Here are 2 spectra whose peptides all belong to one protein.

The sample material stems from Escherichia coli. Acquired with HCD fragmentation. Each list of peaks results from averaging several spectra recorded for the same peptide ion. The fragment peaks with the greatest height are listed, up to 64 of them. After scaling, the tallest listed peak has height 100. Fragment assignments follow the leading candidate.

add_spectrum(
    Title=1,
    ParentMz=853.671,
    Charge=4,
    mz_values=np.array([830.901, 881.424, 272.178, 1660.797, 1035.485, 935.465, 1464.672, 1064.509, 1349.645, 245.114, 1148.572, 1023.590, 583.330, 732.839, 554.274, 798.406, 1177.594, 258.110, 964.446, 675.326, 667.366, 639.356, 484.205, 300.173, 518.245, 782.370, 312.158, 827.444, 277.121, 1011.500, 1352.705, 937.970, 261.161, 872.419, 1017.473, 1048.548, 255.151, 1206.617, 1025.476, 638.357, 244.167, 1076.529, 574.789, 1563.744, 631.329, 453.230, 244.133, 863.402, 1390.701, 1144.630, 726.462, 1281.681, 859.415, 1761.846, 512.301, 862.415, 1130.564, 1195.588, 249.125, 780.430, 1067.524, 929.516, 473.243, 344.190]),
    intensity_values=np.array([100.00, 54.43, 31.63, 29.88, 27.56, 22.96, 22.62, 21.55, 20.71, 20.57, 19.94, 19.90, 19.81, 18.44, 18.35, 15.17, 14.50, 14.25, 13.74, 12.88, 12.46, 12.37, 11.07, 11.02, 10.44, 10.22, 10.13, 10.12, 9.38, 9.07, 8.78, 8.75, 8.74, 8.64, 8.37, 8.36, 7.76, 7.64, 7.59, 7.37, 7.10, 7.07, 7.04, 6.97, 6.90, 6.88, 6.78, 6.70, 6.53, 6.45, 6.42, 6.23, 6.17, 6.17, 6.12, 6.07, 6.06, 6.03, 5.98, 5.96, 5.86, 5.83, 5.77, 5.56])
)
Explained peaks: 453.230 -> y3 +FMR, 554.274 -> y4 +T, 667.366 -> y5 +L, 798.406 -> y6 +M, 935.465 -> y7 +H, 1064.509 -> y8 +E, 1177.594 -> y9 +I, 1349.645 -> y11 +GD, 675.326 -> y11(2+), 1464.672 -> y12 +D, 732.839 -> y12(2+), 1563.744 -> y13 +V, 782.370 -> y13(2+), 1660.797 -> y14 +P, 830.901 -> y14(2+), 1761.846 -> y15 +T, 881.424 -> y15(2+), 937.970 -> y16(2+) +I, 1011.500 -> y17(2+) +F, 300.173 -> b2 +WI, 964.446 -> b8, 1035.485 -> b9 +A, 1148.572 -> b10 +L, 1390.701 -> b12 +LE, 872.419 -> y15-18(2+), 1017.473 -> b9-18, 1130.564 -> b10-18, 272.178 -> a2, 249.125 -> internal TF, 261.161 -> internal FI, 277.121 -> internal EF, 312.158 -> internal PVD, 484.205 -> internal PVDGD
Sequence: WITTDFAEALLEFITPVDGDIEHMLTFMR
Confidence in the match: 99%
Other candidates: none

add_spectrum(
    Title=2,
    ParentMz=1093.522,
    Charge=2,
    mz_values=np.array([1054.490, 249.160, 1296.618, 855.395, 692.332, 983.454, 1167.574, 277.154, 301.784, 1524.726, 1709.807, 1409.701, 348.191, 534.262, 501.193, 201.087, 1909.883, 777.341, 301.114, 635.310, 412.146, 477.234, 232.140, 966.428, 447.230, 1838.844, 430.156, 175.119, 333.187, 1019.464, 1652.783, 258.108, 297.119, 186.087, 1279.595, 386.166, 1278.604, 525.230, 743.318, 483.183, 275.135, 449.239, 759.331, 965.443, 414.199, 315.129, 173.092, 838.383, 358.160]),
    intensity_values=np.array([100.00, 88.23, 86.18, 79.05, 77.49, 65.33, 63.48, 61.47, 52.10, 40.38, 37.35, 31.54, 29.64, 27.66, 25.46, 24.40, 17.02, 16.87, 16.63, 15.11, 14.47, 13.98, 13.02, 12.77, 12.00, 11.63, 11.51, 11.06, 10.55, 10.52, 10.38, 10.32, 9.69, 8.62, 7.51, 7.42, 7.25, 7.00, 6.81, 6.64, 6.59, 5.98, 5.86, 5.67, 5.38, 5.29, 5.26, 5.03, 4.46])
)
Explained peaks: 175.119 -> y1 +R, 232.140 -> y2 +G, 333.187 -> y3 +T, 447.230 -> y4 +N, 635.310 -> y6 +TS, 692.332 -> y7 +G, 855.395 -> y8 +Y, 983.454 -> y9 +Q, 1054.490 -> y10 +A, 1167.574 -> y11 +L, 1296.618 -> y12 +E, 1409.701 -> y13 +I, 1524.726 -> y14 +D, 1709.807 -> y16 +GQ, 1838.844 -> y17 +E, 1909.883 -> y18 +A, 277.154 -> b2 +YI, 348.191 -> b3 +A, 477.234 -> b4 +E, 777.341 -> b7 +GQD, 1019.464 -> b9 +IE, 1652.783 -> b15, 965.443 -> y9-18, 966.428 -> y9-17, 1278.604 -> y12-18, 1279.595 -> y12-17, 759.331 -> b7-18, 249.160 -> a2, 449.239 -> a4, 173.092 -> internal AE-28, 186.087 -> internal GQ, 201.087 -> internal AE, 258.108 -> internal AEG, 297.119 -> internal EGQ-18, 301.114 -> internal GQD, 315.129 -> internal EGQ, 358.160 -> internal DIE, 386.166 -> internal AEGQ, 414.199 -> internal GQDI, 430.156 -> internal EGQD
Sequence: YIAEGQDIELAQYGTSNTGR
Confidence in the match: 99%
Other candidates: none

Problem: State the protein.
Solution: Glutamate--cysteine ligase (gshA, P0A6W9).

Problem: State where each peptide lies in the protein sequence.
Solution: WITTDFAEALLEFITPVDGDIEHMLTFMR (56-84), YIAEGQDIELAQYGTSNTGR (107-126).

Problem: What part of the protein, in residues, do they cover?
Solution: 9% of the protein: 49 of 518 residues.